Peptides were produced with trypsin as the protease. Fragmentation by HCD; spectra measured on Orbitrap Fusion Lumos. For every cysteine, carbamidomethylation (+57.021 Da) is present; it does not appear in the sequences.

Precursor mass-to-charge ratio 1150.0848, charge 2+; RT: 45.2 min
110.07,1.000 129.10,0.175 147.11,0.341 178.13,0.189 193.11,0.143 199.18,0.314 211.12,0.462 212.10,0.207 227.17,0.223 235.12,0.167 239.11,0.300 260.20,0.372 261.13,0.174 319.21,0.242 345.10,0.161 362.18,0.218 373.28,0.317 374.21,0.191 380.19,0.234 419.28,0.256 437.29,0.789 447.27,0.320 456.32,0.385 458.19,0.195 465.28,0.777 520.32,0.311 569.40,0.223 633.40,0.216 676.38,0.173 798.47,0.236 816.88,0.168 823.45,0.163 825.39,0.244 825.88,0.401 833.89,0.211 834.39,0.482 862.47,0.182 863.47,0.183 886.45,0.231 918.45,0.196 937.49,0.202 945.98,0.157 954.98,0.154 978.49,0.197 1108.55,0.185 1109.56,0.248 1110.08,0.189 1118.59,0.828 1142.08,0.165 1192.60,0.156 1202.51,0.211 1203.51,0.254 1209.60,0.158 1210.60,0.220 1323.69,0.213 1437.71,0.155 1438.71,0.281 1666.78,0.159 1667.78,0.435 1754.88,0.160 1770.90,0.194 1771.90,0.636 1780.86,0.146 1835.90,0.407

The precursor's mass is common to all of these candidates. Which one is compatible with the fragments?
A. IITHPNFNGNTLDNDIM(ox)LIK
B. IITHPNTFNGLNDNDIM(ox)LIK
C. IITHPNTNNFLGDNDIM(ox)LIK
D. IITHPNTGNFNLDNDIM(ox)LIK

Answer: A
The counts of b and y ions that match are 16 for A, 12 for B, 12 for C and 13 for D.

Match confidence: 0.99
Fragment matches:
H immonium: 110.07
y1-H2O: 129.10
y1: 147.11
a2: 199.18
b2: 227.17
y2: 260.20
int DND: 345.10
y3: 373.28
int IM(ox)L: 374.21
a4: 437.29
b4-H2O: 447.27
y4-CH4SO: 456.32
int LDND: 458.19
b4: 465.28
y4: 520.32
y5-CH4SO: 569.40
y5: 633.40
b6: 676.38
y7-CH4SO: 798.47
b7: 823.45
b15-NH3++: 825.39
b15-NH3++ 13C: 825.88
b15++: 833.89
y7: 862.47
y7 13C: 863.47
b8: 937.49
b10: 1108.55
b10 13C: 1109.56
b11: 1209.60
b11 13C: 1210.60
b13: 1437.71
b15: 1666.78
y16-CH4SO: 1770.90